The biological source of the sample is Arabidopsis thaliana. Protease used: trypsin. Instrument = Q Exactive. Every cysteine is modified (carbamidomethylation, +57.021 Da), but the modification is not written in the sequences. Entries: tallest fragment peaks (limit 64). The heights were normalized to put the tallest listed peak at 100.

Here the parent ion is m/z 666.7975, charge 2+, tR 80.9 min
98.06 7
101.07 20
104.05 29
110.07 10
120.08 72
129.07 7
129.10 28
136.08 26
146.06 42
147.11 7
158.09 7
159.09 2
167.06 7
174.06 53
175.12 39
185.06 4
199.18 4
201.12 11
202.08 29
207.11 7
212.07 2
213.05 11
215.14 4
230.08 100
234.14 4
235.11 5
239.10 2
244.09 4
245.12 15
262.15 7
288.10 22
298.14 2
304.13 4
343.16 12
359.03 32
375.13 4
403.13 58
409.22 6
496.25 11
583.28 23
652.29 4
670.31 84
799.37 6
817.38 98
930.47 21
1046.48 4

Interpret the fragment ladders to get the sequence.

The precursor is at m/z 666.7975, its charge is 2+, and its neutral mass is 1331.580 Da.

y fragments, read from the C-terminus, starting with one water and one proton (19.018):
y1 175.12: +156.10 = R
y2 262.15: +87.03 = S
y3 409.22: +147.07 = F
y4 496.25: +87.03 = S
y5 583.28: +87.03 = S
y6 670.31: +87.03 = S
y7 817.38: +147.07 = F
y8 930.47: +113.09 = L/I
Last y -> MH+ (whole peptide): 402.12 = residues left unassigned

The b series goes from the N-terminus, and its starting value is a proton (1.007):
b1 174.06: +173.05 = M with the terminal +42.01
b2 288.10: +114.04 = N
b3 403.13: +115.03 = D

The peptide matched here is (+42.01)-MNDLFSSSFSR; its mass is calculated as 1331.582 Da. The steps do not tell L from I, so the letters chosen there are not shown by the ladders.

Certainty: very high, 99%
Explained peaks: 104.05: imm(M), 120.08: imm(F), 146.06: a1, 158.09: y1-NH3, 174.06: b1, 175.12: y1, 202.08: internal ND-CO, 207.11: internal FS-CO, 230.08: internal ND, 235.11: internal FS, 245.12: y2-NH3, 262.15: y2, 288.10: b2, 343.16: internal NDL, 375.13: a3, 403.13: b3, 409.22: y3, 496.25: y4, 583.28: y5, 670.31: y6, 799.37: y7-H2O, 817.38: y7, 930.47: y8